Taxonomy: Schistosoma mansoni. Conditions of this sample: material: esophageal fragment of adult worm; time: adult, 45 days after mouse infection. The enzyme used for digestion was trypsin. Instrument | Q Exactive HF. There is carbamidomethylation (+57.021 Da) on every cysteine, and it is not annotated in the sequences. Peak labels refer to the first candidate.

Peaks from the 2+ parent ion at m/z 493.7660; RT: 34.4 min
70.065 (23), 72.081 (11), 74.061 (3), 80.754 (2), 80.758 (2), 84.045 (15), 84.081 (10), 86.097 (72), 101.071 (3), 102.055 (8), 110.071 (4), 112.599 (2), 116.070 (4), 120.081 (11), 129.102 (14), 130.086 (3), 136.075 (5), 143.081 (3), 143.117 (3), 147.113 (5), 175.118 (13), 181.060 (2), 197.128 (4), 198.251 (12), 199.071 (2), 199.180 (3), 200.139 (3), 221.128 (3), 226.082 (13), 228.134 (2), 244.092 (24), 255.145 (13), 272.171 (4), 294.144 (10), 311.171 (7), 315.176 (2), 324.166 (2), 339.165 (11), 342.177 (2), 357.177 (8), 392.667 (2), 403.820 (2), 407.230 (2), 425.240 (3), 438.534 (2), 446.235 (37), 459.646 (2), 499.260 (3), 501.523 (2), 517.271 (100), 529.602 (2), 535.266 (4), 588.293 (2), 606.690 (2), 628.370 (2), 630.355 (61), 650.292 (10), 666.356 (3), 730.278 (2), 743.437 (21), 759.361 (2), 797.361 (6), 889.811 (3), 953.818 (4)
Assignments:
y1 +R 175.12
y2 +P 272.17
y4 +SS 446.24
y5 +A 517.27
y6 +L 630.36
y7 +L 743.44
b2 +EN 244.09
b3 +L 357.18
y2-NH3 255.15
y3-NH3 342.18
y5-H2O 499.26
b2-H2O 226.08
b3-H2O 339.17
a1 102.06
int(NL-CO) 200.14
int(NL) 228.13
imm P 70.07
imm E-H2O 84.05
imm L/I 86.10
Peptide candidates:
* ENLLASSPR, 0.99
Elemental formula: C41H71N13O15; Theoretical neutral mass: 985.5193 Da; Intensity explained: 70%; Cleavages seen: 6 of 8; Neutral mass: 985.517 Da